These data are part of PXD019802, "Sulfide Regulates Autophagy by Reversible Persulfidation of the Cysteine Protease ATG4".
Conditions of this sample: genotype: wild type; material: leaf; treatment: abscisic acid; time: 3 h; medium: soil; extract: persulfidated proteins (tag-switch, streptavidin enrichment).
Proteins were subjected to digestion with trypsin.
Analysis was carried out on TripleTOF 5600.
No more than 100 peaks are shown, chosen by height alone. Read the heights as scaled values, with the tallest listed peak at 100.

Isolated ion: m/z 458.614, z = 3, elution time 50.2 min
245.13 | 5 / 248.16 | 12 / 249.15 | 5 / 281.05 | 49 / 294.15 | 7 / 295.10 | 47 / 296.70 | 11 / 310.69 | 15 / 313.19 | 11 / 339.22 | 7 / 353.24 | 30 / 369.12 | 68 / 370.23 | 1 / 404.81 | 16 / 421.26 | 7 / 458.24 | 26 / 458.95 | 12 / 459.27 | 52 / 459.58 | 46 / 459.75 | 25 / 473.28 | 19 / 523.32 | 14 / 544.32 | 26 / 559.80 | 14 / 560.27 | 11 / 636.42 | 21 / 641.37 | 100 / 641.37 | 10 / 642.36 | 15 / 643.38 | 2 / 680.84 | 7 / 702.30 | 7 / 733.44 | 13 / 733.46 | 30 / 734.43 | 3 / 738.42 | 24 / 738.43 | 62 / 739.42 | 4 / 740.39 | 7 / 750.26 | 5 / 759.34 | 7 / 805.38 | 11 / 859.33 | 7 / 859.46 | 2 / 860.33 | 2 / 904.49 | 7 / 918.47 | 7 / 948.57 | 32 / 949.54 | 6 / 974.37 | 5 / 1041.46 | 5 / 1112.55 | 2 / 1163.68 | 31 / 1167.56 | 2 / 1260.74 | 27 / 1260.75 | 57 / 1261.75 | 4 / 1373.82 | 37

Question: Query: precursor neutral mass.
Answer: 1372.820 Da, the result of (m/z minus 1.00728) times 3.

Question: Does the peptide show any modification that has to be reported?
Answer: No, there is none to report.

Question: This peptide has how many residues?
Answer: Its length is 13 residues.

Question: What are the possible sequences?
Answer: LPSKPLPPAQAVR
Assignment confidence: near certain, 99%
Close rivals: none in contention

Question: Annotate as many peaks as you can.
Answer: 473.28 (y4), 544.32 (y5), 641.37 (y6), 738.43 (y7), 948.57 (y9), 1163.68 (y11), 1260.74 (y12), 523.32 (b5), 636.42 (b6), 733.46 (b7), 1373.82 (prec), 1261.75 (y12 isotope)

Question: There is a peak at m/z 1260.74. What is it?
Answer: The ion y12 accounts for m/z 1260.74: the last 12 residues (PSKPLPPAQAVR), charge 1+.

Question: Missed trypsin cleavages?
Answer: No.

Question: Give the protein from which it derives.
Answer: RGG repeats nuclear RNA binding protein A (RGGA, O23523), residues 47 to 59; number of other genes with the same peptide: 4.

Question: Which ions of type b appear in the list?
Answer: b5, b6 and b7.